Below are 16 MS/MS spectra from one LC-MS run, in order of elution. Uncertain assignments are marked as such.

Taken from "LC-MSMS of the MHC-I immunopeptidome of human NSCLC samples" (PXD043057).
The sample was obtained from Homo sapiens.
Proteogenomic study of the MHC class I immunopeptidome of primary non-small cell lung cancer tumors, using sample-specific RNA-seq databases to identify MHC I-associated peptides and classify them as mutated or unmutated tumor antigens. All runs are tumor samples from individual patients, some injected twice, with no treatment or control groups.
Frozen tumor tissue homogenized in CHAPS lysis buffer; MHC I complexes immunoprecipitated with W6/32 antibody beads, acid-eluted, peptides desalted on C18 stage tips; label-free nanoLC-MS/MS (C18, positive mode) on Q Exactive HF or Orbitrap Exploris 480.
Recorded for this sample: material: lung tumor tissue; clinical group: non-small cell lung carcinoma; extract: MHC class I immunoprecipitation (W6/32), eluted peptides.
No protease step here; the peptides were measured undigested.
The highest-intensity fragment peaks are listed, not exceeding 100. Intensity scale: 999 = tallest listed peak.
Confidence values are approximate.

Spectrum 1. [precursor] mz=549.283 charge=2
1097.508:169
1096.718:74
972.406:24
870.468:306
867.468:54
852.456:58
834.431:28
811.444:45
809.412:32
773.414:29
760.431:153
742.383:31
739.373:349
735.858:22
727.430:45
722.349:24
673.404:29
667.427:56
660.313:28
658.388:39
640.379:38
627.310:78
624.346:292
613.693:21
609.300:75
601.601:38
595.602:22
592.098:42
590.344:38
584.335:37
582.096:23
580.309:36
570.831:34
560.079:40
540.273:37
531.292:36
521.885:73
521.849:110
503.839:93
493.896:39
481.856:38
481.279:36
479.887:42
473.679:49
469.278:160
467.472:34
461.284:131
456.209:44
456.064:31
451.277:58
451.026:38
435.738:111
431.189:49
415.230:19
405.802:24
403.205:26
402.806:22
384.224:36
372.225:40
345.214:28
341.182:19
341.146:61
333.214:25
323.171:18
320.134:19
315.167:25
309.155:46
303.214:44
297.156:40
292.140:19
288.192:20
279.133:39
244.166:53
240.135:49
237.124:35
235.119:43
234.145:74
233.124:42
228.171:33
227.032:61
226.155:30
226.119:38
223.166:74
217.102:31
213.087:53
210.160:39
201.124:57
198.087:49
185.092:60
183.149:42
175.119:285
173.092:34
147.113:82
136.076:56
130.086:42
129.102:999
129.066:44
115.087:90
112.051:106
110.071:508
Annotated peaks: 175.12 -> y1, 303.21 -> y2, 461.28 -> y4, 624.35 -> y5, 739.37 -> y6, 867.47 -> y7, 722.35 -> y6-17, 213.09 -> b2-18, 341.18 -> b3-18, 456.21 -> b4-18, 540.27 -> parent-18^2, 136.08 -> Imm-Y
First choice: ETKDYGTKR, near certain, 98%
Precursor neutral mass: 1096.551 Da

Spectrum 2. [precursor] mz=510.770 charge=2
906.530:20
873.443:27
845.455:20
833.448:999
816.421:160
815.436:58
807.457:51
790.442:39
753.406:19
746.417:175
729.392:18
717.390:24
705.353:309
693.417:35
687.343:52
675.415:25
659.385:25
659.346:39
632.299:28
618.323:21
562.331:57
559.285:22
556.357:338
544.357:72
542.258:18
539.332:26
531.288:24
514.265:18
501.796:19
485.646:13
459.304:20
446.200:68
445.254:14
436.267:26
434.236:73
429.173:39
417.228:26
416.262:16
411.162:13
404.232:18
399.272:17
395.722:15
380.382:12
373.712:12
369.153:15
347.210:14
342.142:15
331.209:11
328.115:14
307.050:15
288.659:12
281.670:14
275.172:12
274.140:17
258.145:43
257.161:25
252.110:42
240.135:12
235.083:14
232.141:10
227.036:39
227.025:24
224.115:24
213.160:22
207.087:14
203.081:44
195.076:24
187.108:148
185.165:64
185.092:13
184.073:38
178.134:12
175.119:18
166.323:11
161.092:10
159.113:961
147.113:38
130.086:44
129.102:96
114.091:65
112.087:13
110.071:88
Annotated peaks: 175.12 -> y1, 232.14 -> y2, 434.24 -> y4, 562.33 -> y5, 281.67 -> y5^2, 675.42 -> y6, 790.44 -> y7, 395.72 -> y7^2, 328.12 -> b3-18, 112.09 -> Imm-R-17
First choice: ETDLKTTGR, very likely, 90%
Precursor neutral mass: 1019.525 Da
Probably mixed in: SVSSDRIQK (2+), giving 147.11 -> y1, 187.11 -> b2, 274.14 -> b3, 275.17 -> y2, 544.36 -> y4, 632.30 -> b6, 659.39 -> y5, 746.42 -> y6, 833.45 -> y7, 873.44 -> b8

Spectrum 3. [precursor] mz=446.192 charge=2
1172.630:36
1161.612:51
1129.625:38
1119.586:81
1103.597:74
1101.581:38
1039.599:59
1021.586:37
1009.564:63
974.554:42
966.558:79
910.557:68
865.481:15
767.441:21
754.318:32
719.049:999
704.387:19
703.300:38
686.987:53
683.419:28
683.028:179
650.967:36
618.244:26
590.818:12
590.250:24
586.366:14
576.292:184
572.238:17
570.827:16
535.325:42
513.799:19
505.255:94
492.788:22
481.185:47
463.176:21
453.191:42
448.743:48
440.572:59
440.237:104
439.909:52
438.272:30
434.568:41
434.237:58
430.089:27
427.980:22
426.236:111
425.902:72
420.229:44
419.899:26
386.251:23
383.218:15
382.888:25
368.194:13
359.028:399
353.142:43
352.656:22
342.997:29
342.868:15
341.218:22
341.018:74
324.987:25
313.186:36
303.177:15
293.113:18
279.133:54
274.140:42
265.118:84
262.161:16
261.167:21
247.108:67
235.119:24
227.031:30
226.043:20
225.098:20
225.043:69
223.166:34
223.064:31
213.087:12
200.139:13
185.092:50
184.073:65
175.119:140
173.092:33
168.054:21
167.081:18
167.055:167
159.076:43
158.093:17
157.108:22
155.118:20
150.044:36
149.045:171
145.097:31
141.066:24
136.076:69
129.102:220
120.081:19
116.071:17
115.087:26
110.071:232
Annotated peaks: none
First choice: unidentified
Precursor neutral mass: 890.369 Da

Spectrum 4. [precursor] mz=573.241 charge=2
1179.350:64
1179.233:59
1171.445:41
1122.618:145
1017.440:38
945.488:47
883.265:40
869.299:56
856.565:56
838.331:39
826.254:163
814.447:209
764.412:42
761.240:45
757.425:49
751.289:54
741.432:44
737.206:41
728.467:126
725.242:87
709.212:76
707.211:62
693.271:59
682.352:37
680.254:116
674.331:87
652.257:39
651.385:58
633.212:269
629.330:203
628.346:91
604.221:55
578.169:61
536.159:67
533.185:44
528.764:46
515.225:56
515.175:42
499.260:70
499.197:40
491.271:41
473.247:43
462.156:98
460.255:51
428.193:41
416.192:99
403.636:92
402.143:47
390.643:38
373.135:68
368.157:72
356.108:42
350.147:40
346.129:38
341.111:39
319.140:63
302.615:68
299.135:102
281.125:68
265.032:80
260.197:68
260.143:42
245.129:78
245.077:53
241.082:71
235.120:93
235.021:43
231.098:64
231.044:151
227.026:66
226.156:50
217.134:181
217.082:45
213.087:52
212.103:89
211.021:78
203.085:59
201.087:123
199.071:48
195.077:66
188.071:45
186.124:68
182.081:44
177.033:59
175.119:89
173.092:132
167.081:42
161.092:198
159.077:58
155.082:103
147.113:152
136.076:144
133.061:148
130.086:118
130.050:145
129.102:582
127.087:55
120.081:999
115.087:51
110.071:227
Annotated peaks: none
First choice: no peptide assigned
Precursor neutral mass: 1144.467 Da

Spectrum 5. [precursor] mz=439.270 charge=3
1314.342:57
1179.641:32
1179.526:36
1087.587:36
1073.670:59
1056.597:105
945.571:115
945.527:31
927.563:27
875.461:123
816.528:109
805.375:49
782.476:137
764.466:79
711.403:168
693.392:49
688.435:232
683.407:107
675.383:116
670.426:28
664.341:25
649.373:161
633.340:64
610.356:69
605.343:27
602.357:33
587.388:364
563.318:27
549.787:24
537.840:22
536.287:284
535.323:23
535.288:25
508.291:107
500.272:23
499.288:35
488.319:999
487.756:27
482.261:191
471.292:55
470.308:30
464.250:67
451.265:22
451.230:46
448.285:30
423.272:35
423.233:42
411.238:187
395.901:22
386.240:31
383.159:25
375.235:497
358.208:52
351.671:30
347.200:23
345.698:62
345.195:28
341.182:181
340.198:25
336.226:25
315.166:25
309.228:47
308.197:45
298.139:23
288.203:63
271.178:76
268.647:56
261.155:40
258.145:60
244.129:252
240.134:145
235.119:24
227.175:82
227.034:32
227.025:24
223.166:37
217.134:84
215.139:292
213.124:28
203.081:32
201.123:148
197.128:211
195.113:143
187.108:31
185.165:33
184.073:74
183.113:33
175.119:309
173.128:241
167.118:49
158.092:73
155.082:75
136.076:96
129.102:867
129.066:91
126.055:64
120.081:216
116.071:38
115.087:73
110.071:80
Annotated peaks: 175.12 -> y1, 288.20 -> y2, 375.24 -> y3, 488.32 -> y4, 587.39 -> y5, 688.44 -> y6, 816.53 -> y7, 945.57 -> y8, 1073.67 -> y9, 500.27 -> b4, 471.29 -> b8^2, 158.09 -> y1-17, 271.18 -> y2-17, 358.21 -> y3-17, 470.31 -> y4-18, 670.43 -> y6-18, 927.56 -> y8-18, 482.26 -> b4-18, 610.36 -> b5-18, 711.40 -> b6-18, 215.14 -> a2, 386.24 -> internal KEK
First choice: EIKEKTVLSIR, near certain, 99%
Precursor neutral mass: 1314.788 Da

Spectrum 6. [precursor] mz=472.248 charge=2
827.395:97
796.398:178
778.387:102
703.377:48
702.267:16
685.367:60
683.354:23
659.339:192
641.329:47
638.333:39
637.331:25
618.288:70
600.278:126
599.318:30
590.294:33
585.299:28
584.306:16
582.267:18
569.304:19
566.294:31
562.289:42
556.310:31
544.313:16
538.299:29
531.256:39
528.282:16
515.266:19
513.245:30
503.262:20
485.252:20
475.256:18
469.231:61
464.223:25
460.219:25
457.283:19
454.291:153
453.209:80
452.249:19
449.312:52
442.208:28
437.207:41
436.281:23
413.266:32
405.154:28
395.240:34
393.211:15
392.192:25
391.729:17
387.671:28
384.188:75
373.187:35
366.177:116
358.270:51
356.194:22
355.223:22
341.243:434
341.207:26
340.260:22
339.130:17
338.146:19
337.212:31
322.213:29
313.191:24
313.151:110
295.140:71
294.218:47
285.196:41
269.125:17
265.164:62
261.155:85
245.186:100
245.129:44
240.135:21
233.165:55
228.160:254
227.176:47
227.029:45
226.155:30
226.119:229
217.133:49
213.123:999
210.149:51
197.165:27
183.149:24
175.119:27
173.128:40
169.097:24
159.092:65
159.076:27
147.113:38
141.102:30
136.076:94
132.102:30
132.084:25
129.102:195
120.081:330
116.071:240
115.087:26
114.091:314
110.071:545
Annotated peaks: 116.07 -> y1, 213.12 -> y2, 245.13 -> b2, 373.19 -> b3, 460.22 -> b4, 531.26 -> b5, 618.29 -> b6, 442.21 -> b4-18, 513.25 -> b5-18, 600.28 -> b6-18, 217.13 -> a2, 503.26 -> a5, 590.29 -> a6, 295.14 -> internal PQS-18, 313.15 -> internal PQS, 384.19 -> internal PQSA, 584.31 -> internal PQSASL, 120.08 -> Imm-F
First choice: FPQSASLPP, very likely, 95%
Precursor neutral mass: 942.481 Da

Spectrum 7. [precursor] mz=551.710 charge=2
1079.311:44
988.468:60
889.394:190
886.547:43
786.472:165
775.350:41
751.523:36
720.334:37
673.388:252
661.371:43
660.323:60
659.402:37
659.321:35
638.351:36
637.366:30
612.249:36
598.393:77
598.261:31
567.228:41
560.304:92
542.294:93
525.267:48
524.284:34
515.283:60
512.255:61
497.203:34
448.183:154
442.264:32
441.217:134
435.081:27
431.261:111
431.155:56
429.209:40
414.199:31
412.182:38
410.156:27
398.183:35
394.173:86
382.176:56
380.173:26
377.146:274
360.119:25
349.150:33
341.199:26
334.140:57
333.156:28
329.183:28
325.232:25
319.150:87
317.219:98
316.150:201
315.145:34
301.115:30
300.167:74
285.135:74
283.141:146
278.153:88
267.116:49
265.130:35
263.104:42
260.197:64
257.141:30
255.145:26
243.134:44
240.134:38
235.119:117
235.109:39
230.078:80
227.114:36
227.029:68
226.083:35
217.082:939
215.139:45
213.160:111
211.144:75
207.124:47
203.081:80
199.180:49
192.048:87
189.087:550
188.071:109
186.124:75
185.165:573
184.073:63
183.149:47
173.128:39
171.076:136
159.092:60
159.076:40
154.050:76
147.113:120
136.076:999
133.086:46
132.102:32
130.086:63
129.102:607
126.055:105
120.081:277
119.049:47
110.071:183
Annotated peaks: none
First choice: unknown
Precursor neutral mass: 1101.405 Da

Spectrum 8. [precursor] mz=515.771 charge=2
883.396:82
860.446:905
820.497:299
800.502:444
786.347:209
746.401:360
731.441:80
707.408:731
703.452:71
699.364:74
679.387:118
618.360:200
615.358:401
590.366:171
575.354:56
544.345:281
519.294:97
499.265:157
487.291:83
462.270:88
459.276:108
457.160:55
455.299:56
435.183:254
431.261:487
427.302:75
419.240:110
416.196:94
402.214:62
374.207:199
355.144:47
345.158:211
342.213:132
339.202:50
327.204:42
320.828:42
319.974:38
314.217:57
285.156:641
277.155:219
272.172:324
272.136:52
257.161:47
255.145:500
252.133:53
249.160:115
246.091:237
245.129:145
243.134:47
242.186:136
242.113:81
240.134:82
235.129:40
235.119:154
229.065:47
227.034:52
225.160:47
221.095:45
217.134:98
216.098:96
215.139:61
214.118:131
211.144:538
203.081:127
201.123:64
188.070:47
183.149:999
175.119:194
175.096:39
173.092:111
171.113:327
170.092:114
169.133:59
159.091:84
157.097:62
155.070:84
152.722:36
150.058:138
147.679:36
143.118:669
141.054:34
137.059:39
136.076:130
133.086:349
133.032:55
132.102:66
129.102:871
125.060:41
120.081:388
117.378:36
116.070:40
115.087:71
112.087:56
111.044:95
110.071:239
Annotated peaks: none
First choice: not identified
Precursor neutral mass: 1029.527 Da

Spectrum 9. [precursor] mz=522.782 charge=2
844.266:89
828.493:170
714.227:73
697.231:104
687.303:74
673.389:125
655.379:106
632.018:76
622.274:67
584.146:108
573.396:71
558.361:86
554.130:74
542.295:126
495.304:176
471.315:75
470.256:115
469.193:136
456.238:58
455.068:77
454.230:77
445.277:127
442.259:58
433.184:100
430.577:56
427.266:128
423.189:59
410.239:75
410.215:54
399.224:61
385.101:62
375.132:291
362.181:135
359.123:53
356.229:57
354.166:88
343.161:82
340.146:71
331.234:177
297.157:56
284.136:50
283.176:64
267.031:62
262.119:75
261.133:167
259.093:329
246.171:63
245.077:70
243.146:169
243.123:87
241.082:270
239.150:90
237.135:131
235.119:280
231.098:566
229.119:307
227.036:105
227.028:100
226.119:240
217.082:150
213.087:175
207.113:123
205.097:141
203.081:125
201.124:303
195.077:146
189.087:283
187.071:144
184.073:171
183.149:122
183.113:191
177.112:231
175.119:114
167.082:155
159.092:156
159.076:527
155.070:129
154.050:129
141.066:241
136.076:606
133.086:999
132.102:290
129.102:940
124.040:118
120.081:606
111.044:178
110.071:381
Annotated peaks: 132.10 -> y1, 331.23 -> y3, 445.28 -> y4, 558.36 -> y5, 673.39 -> y6, 259.09 -> b2, 427.27 -> y4-18, 655.38 -> y6-18, 241.08 -> b2-18, 354.17 -> b3-18, 469.19 -> b4-18, 231.10 -> a2
First choice: EELDLNKAL, near certain, 98%
Precursor neutral mass: 1043.549 Da

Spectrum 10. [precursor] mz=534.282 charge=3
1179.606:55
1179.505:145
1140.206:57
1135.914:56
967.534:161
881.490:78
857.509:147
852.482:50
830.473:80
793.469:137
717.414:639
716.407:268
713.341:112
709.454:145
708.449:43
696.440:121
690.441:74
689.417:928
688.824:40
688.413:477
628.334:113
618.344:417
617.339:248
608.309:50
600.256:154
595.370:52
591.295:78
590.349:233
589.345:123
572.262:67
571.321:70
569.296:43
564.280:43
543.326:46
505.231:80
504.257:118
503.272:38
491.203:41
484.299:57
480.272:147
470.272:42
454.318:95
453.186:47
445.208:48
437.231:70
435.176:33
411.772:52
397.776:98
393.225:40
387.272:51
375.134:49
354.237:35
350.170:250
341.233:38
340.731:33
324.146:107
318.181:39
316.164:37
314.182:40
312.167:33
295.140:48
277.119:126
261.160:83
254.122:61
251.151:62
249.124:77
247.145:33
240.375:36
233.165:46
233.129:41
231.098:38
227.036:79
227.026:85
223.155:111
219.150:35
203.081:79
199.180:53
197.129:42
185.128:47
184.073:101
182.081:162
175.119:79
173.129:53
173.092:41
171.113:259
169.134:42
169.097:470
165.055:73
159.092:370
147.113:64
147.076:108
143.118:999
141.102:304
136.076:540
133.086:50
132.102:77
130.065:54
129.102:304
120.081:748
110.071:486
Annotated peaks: none
First choice: unknown
Precursor neutral mass: 1599.824 Da

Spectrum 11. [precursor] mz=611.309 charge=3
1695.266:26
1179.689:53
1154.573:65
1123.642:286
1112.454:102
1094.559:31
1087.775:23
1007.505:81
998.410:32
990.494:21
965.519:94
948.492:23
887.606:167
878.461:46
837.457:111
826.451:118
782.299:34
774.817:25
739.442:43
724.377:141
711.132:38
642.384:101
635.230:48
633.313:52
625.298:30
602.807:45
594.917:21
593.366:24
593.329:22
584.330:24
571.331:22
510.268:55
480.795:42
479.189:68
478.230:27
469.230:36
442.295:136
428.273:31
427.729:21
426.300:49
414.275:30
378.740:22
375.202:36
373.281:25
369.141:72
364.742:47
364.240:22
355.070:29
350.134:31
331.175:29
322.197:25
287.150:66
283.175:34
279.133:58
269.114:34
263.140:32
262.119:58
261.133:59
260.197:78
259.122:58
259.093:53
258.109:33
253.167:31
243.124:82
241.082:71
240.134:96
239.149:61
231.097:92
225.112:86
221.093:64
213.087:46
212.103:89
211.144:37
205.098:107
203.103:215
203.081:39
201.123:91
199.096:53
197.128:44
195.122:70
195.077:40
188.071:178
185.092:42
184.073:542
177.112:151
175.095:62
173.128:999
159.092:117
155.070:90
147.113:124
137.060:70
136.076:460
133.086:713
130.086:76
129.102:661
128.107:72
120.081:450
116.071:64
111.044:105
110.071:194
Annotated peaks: 147.11 -> y1, 260.20 -> y2, 373.28 -> y3, 878.46 -> y7, 1007.51 -> y8, 1154.57 -> y9, 201.12 -> b2, 129.10 -> y1-18, 130.09 -> y1-17, 173.13 -> a2, 350.13 -> internal YGE, 375.20 -> internal NFI, 478.23 -> internal YGEK, 120.08 -> Imm-F, 136.08 -> Imm-Y
First choice: SIYGEKFEDENFILK, very likely, 90%
Precursor neutral mass: 1830.905 Da

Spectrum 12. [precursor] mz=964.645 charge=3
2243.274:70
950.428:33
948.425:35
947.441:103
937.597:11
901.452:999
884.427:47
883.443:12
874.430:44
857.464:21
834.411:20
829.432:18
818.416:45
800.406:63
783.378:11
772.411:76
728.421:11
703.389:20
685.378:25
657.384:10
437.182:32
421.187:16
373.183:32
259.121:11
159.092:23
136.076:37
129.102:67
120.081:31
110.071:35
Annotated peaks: none
First choice: no peptide assigned
Precursor neutral mass: 2890.913 Da

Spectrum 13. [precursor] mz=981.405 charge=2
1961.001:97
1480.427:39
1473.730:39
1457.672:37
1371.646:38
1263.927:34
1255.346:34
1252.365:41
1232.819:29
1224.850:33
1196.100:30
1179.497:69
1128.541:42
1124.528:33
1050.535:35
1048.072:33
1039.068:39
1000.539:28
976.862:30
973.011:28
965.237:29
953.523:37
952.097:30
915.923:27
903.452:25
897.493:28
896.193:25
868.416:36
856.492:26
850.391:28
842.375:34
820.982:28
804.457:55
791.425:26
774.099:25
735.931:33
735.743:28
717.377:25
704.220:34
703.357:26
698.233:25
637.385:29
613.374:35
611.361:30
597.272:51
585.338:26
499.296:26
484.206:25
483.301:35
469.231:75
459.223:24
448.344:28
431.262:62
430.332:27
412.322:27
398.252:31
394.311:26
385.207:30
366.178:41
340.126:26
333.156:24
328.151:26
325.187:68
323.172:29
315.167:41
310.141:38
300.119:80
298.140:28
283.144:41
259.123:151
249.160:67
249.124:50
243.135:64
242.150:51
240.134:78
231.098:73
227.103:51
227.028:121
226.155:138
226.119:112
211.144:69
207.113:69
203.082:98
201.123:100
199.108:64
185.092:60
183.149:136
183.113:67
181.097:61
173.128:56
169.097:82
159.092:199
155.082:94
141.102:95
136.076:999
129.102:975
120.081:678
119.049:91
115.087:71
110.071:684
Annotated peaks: none
First choice: none found
Precursor neutral mass: 1960.795 Da

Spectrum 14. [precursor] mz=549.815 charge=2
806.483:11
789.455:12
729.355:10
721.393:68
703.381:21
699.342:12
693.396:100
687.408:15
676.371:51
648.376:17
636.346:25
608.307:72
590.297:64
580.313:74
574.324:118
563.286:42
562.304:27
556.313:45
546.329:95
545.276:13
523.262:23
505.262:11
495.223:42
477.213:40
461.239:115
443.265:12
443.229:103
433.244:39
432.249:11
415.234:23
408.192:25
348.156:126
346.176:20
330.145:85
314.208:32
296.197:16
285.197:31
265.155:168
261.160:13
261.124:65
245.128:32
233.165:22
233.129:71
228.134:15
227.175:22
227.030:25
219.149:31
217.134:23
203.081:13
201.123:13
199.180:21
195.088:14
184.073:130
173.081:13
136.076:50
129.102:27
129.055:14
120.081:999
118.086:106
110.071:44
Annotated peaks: 118.09 -> y1, 265.16 -> y2, 245.13 -> b2, 408.19 -> b3, 495.22 -> b4, 608.31 -> b5, 721.39 -> b6, 477.21 -> b4-18, 590.30 -> b5-18, 703.38 -> b6-18, 217.13 -> a2, 580.31 -> a5, 693.40 -> a6, 199.18 -> internal LL-28, 201.12 -> internal SL, 227.18 -> internal LL, 233.13 -> internal PY-28, 233.17 -> internal IF-28, 261.12 -> internal PY, 261.16 -> internal IF, 296.20 -> internal SLL-18, 314.21 -> internal SLL, 330.15 -> internal PYS-18, 348.16 -> internal PYS, 461.24 -> internal PYSL, 574.32 -> internal PYSLL, 687.41 -> internal PYSLLI, 120.08 -> Imm-F, 136.08 -> Imm-Y
First choice: FPYSLLIFV, near certain, 98%
Precursor neutral mass: 1097.615 Da

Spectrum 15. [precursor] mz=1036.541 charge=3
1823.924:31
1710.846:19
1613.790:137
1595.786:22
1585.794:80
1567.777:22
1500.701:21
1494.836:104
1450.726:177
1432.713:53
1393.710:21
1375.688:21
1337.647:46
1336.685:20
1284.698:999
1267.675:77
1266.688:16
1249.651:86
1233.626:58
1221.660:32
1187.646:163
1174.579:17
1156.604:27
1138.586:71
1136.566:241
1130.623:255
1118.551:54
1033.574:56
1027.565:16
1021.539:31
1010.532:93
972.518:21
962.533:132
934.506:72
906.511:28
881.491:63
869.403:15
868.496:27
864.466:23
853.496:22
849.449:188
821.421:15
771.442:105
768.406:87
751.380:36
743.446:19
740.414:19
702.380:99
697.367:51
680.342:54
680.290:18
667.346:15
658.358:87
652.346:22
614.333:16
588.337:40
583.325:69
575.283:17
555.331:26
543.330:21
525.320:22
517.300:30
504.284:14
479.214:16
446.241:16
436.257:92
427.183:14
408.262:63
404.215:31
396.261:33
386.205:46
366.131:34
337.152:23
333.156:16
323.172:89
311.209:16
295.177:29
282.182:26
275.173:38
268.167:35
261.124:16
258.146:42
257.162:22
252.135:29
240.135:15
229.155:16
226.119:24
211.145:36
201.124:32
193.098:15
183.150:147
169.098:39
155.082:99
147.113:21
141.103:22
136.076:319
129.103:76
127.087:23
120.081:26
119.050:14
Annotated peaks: none
First choice: no peptide assigned
Precursor neutral mass: 3106.601 Da

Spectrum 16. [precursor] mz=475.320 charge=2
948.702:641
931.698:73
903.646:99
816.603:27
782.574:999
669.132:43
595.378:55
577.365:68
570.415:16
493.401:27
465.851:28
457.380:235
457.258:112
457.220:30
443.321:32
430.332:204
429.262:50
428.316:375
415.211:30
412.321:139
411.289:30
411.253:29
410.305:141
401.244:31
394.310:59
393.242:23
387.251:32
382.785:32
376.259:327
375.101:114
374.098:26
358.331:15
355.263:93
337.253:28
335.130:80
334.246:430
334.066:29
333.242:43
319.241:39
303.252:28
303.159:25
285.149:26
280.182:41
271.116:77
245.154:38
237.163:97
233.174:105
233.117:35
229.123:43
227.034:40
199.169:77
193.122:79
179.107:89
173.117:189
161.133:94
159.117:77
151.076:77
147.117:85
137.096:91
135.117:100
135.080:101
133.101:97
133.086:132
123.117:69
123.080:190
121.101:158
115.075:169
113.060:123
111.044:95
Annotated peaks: none
First choice: unassigned
Precursor neutral mass: 948.625 Da